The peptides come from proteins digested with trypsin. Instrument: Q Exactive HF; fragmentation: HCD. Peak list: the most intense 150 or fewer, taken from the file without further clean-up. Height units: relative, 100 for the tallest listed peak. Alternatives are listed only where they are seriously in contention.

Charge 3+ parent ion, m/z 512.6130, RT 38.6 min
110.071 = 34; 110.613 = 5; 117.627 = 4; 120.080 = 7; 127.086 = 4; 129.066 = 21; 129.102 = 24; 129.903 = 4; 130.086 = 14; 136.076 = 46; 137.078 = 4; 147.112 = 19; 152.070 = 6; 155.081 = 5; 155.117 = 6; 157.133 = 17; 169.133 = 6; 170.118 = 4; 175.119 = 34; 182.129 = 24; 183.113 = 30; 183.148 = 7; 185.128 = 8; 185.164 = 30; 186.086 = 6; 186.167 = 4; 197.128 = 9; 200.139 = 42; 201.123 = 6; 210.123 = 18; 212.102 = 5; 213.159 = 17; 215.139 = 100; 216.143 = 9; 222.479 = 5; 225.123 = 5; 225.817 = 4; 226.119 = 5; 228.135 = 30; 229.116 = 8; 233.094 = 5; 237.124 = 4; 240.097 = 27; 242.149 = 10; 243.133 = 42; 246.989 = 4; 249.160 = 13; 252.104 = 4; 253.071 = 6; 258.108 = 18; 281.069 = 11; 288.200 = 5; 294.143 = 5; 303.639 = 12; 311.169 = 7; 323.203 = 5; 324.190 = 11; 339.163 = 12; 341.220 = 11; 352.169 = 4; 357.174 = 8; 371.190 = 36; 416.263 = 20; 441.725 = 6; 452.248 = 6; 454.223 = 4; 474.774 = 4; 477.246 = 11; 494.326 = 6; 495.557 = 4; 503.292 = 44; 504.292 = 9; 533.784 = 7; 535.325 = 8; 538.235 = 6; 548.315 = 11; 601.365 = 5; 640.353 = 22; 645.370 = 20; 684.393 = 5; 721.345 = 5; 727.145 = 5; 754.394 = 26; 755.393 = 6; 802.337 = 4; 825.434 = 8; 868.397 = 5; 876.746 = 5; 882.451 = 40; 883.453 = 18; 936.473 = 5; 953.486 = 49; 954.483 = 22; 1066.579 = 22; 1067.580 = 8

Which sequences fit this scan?
LEQVIAGANHSGAIR, 0.99

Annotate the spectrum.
{"110.071": "immonium H", "129.066": "internal AG", "157.133": "internal IA-CO", "175.119": "y1", "185.128": "internal IA", "185.164": "internal VI-CO", "186.086": "internal AN", "186.167": "internal VI-CO isotope", "200.139": "internal QV-CO", "213.159": "internal VI", "215.139": "a2", "216.143": "a2 isotope", "225.123": "b2-H2O", "228.135": "internal QV", "240.097": "internal EQ-H2O", "242.149": "internal IAG", "243.133": "b2", "258.108": "internal EQ", "288.200": "y2", "339.163": "internal EQV-H2O", "341.220": "internal QVI", "357.174": "internal EQV", "371.190": "b3", "416.263": "y4", "441.725": "y9++", "452.248": "b4-H2O", "477.246": "y10++", "503.292": "y5", "504.292": "y5 isotope", "533.784": "y11++", "640.353": "y6", "754.394": "y7", "755.393": "y7 isotope", "825.434": "y8", "882.451": "y9", "883.453": "y9 isotope", "936.473": "y10-NH3", "953.486": "y10", "954.483": "y10 isotope", "1066.579": "y11", "1067.580": "y11 isotope"}

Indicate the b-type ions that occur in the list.
b2 and b3.